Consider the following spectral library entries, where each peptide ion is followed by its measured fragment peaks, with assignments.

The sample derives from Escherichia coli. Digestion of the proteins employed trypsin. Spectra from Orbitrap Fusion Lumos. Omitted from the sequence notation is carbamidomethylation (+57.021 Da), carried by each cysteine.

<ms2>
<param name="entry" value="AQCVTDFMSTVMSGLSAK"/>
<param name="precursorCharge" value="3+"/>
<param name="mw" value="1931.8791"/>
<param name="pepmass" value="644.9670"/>
<moz>166.123 169.133 173.128 175.119 178.288 189.087 199.181 200.103 201.086 201.123 215.139 232.111 233.128 233.165 261.160 270.109 285.156 305.182 314.154 314.171 315.131 318.112 360.133 364.150 366.214 371.157 383.193 389.182 403.199 471.265 475.288 504.248 514.233 532.242 545.273 562.320 675.277 693.361 792.430 795.959 805.391 807.483 822.344 869.493 915.489 918.021 944.486 958.476 980.509</moz>
<height>25.12 14.56 14.38 16.59 56.10 16.27 13.57 27.78 14.83 12.99 16.91 15.01 15.34 15.32 20.47 16.48 17.31 17.25 9.57 16.05 10.63 12.38 20.12 13.32 15.12 13.90 13.15 18.07 20.20 11.27 25.59 12.63 23.89 17.50 16.05 48.51 17.86 100.00 36.38 47.46 14.66 18.21 38.77 19.43 22.30 20.69 18.55 13.82 40.77</height>
<assignment>"" "" "" "" "" "" "" "b2" "" "y2-NH3" "" "" "" "" "" "" "" "y3" "" "" "" "" "b3" "int(TDF)" "" "" "" "int(MSGL)" "" "" "y5" "" "" "" "" "y6" "b6" "y7" "y8" "" "" "" "b7" "" "" "" "" "" "y10"</assignment>
</ms2>
ID confidence: 0.99

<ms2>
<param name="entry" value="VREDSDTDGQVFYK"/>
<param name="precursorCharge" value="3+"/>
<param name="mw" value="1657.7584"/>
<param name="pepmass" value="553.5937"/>
<moz>147.113 178.284 178.289 183.113 186.087 199.071 201.123 212.103 217.082 229.118 239.150 244.165 247.144 249.160 256.177 258.145 280.145 283.144 285.156 292.165 294.143 301.114 310.176 342.651 351.656 370.172 379.177 393.175 400.183 402.180 414.696 450.689 457.245 459.693 477.572 478.707 487.712 500.246 556.313 569.268 587.278 603.237 610.307 630.320 642.802 667.329 684.294 684.371 702.305 707.346 715.855 724.367 741.393 759.326 773.368 785.343 803.353 838.409 856.420 918.380 957.467 1085.449 1103.459 1156.537</moz>
<height>26.59 6.02 6.89 5.41 10.41 4.31 9.65 6.26 10.12 10.91 10.37 4.46 4.29 4.25 8.03 4.97 6.18 6.59 6.18 4.03 4.82 7.54 40.99 5.09 7.84 5.28 8.12 6.82 4.41 16.88 8.04 7.84 43.99 4.27 20.81 5.30 6.89 27.98 31.13 8.92 25.85 4.02 10.67 5.43 5.02 12.48 6.76 7.55 100.00 4.05 38.01 6.36 48.12 4.89 4.87 11.29 14.86 5.21 37.82 13.23 7.51 6.29 9.39 3.94</height>
<assignment>"y1" "" "" "" "int(GQ)" "int(DT-H2O)" "" "" "int(DT)" "" "b2-NH3" "" "int(VF)" "" "b2" "" "" "" "int(GQV)" "y2-H2O" "b5++" "int(DGQ)" "y2" "b6-H2O++" "b6++" "" "" "b7-H2O++" "int(DGQV)" "b7++" "" "b8-H2O++" "y3" "b8++" "" "" "" "b4" "y4" "b5-H2O" "b5" "" "" "" "" "" "b6-H2O" "y5" "b6" "" "" "y6-NH3" "y6" "" "" "b7-H2O" "b7" "y7-H2O" "y7" "b8" "y8" "b10-H2O" "b10" ""</assignment>
</ms2>
ID confidence: 0.99

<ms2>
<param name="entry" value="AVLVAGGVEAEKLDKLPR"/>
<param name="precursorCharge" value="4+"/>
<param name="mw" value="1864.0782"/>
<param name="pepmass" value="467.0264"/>
<moz>171.113 175.119 178.287 185.161 185.165 185.169 186.087 188.070 201.123 205.097 213.160 214.118 239.175 240.134 255.145 257.161 272.171 284.197 285.156 343.161 368.193 369.177 385.255 386.203 394.228 414.198 435.200 435.282 440.781 469.277 471.268 471.602 485.236 491.743 494.947 495.282 499.803 513.351 535.322 568.345 590.838 599.843 627.266 628.377 649.376 677.888 697.893 706.364 706.399 732.913 733.411 741.461 741.916 742.382 742.484 791.451 855.457 869.557 899.447 970.483 998.597 1069.635 1198.676 1212.665</moz>
<height>31.13 5.57 10.13 4.86 61.96 3.46 4.70 3.84 2.18 2.83 24.94 3.31 2.99 3.91 2.66 12.17 15.42 14.06 7.43 2.50 2.44 2.24 9.67 3.23 4.72 3.46 12.30 5.38 2.64 3.00 3.62 4.96 2.70 3.92 3.16 5.17 6.63 25.71 22.05 2.60 14.49 35.52 3.99 16.46 5.34 17.37 2.81 2.70 58.64 3.76 5.84 25.54 100.00 5.96 4.93 13.00 2.64 14.69 3.43 6.98 10.89 11.88 9.14 2.74</height>
<assignment>"b2" "y1" "" "" "int(VL-CO)" "" "int(AGG)" "" "" "" "int(VL)" "int(GGV)" "" "" "y2-NH3" "" "y2" "b3" "int(VAGG)" "int(GGVE)" "" "" "y3" "" "" "" "" "y7++" "" "" "y13+++" "y13+++ 13C" "" "" "y14+++" "y14+++ 13C" "y8++" "y4" "y9++" "b7" "y10-H2O++" "y10++" "" "y5" "y11++" "y12++" "" "" "y13++" "y14-H2O++" "y14-NH3++" "y6" "y14++" "" "" "y15++" "" "y7" "" "" "y8" "y9" "y10" ""</assignment>
</ms2>
ID confidence: 0.99

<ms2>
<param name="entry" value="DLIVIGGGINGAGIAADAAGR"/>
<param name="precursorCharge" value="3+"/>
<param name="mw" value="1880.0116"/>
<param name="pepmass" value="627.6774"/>
<moz>178.289 185.165 201.123 213.160 227.103 228.098 229.118 230.077 272.124 284.197 285.156 300.155 301.151 328.186 329.146 341.109 342.202 343.161 345.104 374.214 398.131 399.224 408.188 414.235 416.141 416.177 440.178 441.271 442.230 444.172 454.193 454.229 456.245 470.189 484.204 487.215 489.242 497.199 511.214 515.210 525.267 529.226 553.262 557.257 559.283 560.279 582.288 583.273 592.272 600.298 610.283 630.357 631.316 631.344 658.351 744.400 801.420 870.431 872.458 927.453 929.477 998.525 1026.519 1043.521</moz>
<height>9.85 18.62 33.59 24.28 7.87 47.00 43.58 17.19 10.78 10.79 7.97 8.32 20.89 8.84 20.36 11.18 61.87 9.12 38.35 27.64 19.24 12.24 12.25 12.49 38.75 10.35 26.76 34.08 12.32 16.21 8.44 15.58 8.11 8.51 11.09 9.53 21.95 10.17 10.89 20.19 14.11 27.91 14.45 12.17 12.99 46.12 8.63 15.28 11.72 24.32 19.63 8.90 100.00 11.32 9.14 11.96 51.56 14.28 8.78 41.24 16.64 25.32 23.12 25.76</height>
<assignment>"" "" "a2" "" "" "" "b2" "" "" "" "int(GIN)" "" "" "" "int(AADA)" "" "b3" "" "" "y4" "" "" "" "" "" "" "" "b4" "" "" "" "" "" "" "" "" "y5" "" "" "" "" "" "" "" "" "y6" "" "" "" "" "" "" "y7" "" "" "y8" "y9" "" "y10" "" "y11" "" "" "y12"</assignment>
</ms2>
ID confidence: 0.99